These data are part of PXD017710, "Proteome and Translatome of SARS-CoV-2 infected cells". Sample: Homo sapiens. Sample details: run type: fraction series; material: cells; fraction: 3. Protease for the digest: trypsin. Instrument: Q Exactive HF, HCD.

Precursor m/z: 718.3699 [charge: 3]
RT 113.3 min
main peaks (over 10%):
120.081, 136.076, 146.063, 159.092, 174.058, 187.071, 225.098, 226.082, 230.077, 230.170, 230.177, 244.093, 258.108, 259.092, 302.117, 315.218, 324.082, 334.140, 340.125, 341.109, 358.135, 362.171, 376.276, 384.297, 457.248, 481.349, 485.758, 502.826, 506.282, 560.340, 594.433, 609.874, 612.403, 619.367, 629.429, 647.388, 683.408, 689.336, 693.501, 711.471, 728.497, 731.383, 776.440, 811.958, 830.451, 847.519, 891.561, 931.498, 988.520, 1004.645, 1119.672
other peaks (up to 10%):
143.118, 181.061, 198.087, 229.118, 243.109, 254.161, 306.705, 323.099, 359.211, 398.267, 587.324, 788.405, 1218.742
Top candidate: [+42.0106]-MQNDAGEFVDLYVPRK[+229.1629]
ID confidence: 0.99
Error: +2.5 ppm
Backbone bonds with an ion: 12 of 15
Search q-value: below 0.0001
Source protein: Small ribosomal subunit protein eS21 (RPS21, P63220)
Residues: 1-16
Taxon: Homo sapiens
Precursor neutral mass: 2152.088 Da
Order not fixed by the main ion series: N3-D4, G6-E7, P14-R15
Fragment annotation:
y_1: 376.28
y_3: 629.43
y_3^2+: 315.22
y_4: 728.50
y_5: 891.56
y_6: 1004.65
y_6^2+: 502.83
y_7: 1119.67
y_7^2+: 560.34
y_8: 1218.74
y_8^2+: 609.87
y_9^2+: 683.41
y_11^2+: 776.44
y_12^2+: 811.96
b_1: 174.06
b_2: 302.12
y_3-NH3: 612.40
y_3-NH3^2+: 306.71
y_4-NH3: 711.47
a_1: 146.06
internal-DA: 187.07
internal-DL: 229.12
internal-ND: 230.08
internal-QN: 243.11
internal-DAG: 244.09
internal-PR: 254.16
internal-AGE: 258.11
internal-GEF: 334.14
internal-QND: 358.14
internal-FVD: 362.17
imm F: 120.08
imm Y: 136.08
cleaved tag: 230.17